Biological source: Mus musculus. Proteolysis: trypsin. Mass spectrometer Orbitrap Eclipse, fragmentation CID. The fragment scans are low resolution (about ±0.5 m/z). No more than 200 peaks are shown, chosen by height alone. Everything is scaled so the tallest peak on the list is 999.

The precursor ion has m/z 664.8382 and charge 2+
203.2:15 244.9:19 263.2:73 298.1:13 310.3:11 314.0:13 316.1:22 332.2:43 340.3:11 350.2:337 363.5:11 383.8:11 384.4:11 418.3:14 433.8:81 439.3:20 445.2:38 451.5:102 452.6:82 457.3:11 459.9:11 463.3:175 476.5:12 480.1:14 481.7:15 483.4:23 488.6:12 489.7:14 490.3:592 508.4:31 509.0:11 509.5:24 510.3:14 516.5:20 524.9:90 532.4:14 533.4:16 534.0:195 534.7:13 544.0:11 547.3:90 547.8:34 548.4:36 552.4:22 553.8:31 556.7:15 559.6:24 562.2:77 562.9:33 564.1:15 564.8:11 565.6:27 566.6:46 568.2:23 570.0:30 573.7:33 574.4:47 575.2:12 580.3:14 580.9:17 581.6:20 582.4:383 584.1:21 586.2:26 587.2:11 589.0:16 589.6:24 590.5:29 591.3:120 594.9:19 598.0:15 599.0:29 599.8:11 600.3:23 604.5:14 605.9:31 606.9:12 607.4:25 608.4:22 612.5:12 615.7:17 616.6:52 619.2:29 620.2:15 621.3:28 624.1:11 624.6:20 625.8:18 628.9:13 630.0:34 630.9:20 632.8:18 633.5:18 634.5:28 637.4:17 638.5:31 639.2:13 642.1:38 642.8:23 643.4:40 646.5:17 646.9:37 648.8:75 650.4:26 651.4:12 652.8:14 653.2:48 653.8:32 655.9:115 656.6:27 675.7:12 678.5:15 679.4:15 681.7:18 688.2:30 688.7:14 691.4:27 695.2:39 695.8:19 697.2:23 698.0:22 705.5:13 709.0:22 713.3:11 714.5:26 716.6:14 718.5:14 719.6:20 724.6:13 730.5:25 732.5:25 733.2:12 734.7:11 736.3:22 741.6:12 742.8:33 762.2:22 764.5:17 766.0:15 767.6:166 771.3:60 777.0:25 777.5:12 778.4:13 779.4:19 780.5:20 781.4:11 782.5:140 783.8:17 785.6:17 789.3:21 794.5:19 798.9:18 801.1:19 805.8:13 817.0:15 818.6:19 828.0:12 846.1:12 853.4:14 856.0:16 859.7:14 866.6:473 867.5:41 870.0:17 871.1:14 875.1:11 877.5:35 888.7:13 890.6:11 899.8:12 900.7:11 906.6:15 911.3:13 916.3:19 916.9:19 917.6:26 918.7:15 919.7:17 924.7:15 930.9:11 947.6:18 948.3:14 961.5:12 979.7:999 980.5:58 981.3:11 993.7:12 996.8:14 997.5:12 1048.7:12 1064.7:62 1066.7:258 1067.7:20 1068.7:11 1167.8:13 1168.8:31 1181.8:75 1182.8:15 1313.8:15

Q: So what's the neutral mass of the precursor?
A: Applying (m/z − 1.00728) × 2 yields 1327.662 Da.

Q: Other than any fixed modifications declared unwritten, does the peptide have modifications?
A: Yes. To be listed: a TMTpro tag on the N-terminus.

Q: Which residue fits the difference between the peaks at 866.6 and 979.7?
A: That is a gap of 113.1, so it matches leucine or isoleucine (L/I) (residue mass 113.1).

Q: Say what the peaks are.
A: 263.2 (y2+) | 350.2 (y3+) | 463.3 (y4+) | 691.4 (y6+) | 877.5 (y7+) | 638.5 (b2+) | 767.6 (b3+) | 866.6 (b4+) | 979.7 (b5+) | 1066.7 (b6+) | 1181.8 (b7+) | 332.2 (y3-H2O+) | 445.2 (y4-H2O+) | 655.9 (parent-H2O++) | 867.5 (b4+ M+1) | 980.5 (b5+ M+1) | 1067.7 (b6+ M+1) | 1182.8 (b7+ M+1)

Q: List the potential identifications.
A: (+304.21)-FWEVISDE
Probability correct: 0.99